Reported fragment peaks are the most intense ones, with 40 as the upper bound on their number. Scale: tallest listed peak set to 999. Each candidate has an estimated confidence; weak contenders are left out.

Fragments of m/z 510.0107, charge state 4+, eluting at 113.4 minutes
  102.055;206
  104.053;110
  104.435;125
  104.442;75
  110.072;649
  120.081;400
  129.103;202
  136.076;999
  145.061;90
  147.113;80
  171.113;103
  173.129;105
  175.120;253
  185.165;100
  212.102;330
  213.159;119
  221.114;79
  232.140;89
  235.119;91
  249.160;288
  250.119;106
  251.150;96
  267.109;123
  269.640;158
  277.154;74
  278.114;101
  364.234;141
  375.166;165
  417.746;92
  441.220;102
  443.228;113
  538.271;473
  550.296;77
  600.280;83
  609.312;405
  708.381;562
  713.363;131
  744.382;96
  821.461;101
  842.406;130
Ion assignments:
175.120 y(1)
441.220 y(3)
221.114 y(3)^2+
538.271 y(4)
269.640 y(4)^2+
609.312 y(5)
708.381 y(6)
821.461 y(7)
364.234 b(3)
550.296 b(5)
713.363 b(6)
842.406 b(7)
600.280 b(10)-17^2+
171.113 int(VA)
185.165 int(IV-28)
212.102 int(PN)
213.159 int(IV)
235.119 int(PH)
249.160 int(YI-28)
250.119 int(NY-28)
251.150 int(LH)
267.109 int(HE)
277.154 int(YI)
278.114 int(NY)
375.166 int(PNY)
102.055 E immonium
110.072 H immonium
136.076 Y immonium
Shortlist:
1. LLHEGYEPNYIVAPHER (99%)
PTMs: none; Formula: C93H137N25O27; Theoretical neutral mass: 2036.0116 Da; Matched intensity: 80%; Bonds covered: 10 of 16; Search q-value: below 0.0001; Protein: Heptosyltransferase domain protein (L490_3711, A0ABR4RLQ1); Position in protein: 190-206; Taxon: Bordetella bronchiseptica; Neutral mass: 2036.014 Da; Order not shown by the fragments: L1-H3, E4-G5, P8-Y10, H15-E16

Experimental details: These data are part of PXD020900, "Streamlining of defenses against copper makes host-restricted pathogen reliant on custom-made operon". Sample: Bordetella bronchiseptica. Recorded for this sample: material: cells; medium: Stainer-Scholte medium. Cleaved with trypsin. Acquisition instrument: Q Exactive.